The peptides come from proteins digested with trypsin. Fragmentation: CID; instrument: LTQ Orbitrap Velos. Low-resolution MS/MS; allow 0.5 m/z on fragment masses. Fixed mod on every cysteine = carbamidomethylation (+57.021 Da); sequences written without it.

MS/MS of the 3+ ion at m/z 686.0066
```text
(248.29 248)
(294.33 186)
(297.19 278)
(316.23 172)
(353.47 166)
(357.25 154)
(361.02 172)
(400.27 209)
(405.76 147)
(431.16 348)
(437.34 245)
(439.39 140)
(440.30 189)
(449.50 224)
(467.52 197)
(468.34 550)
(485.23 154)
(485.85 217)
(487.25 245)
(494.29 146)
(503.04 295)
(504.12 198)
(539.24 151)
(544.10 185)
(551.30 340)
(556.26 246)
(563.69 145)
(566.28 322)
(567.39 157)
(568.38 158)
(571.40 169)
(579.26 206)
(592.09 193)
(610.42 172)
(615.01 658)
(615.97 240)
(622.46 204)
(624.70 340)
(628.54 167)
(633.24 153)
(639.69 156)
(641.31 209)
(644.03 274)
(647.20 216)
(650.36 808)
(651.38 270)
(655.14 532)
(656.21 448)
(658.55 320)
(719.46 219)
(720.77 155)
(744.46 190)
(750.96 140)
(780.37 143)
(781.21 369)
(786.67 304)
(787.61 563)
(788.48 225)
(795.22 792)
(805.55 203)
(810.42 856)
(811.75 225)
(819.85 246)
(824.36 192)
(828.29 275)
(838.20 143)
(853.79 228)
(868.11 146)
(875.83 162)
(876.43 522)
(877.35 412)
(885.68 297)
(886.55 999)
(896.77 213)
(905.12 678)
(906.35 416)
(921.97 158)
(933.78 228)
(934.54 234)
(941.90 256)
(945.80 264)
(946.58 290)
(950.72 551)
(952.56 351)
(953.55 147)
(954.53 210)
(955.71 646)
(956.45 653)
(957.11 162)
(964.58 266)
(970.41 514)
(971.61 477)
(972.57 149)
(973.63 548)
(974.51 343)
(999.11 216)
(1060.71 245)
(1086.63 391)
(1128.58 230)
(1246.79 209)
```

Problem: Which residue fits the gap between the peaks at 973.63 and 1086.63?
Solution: The gap is 113.00, which matches leucine or isoleucine (L/I), residue mass 113.08.

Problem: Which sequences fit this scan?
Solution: RPPTVVCYICGREYGTK 0.99

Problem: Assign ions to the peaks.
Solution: 810.42 (y7 or b7); 650.36 (b6); 795.22 (b13++); 905.12 (b15++); 955.71 (b16++); 950.72 (y16++); 468.34 (y4); 973.63 (b8); 876.43 (b14++); 970.41 (y8); 1086.63 (b9); 974.51 (b8 isotope); 551.30 (b5); 946.58 (b16-H2O++); 651.38 (b6 isotope); 248.29 (y2); 485.85 (y8++); 579.26 (y5-H2O); 622.46 (a6); 405.76 (b7++ or y7++)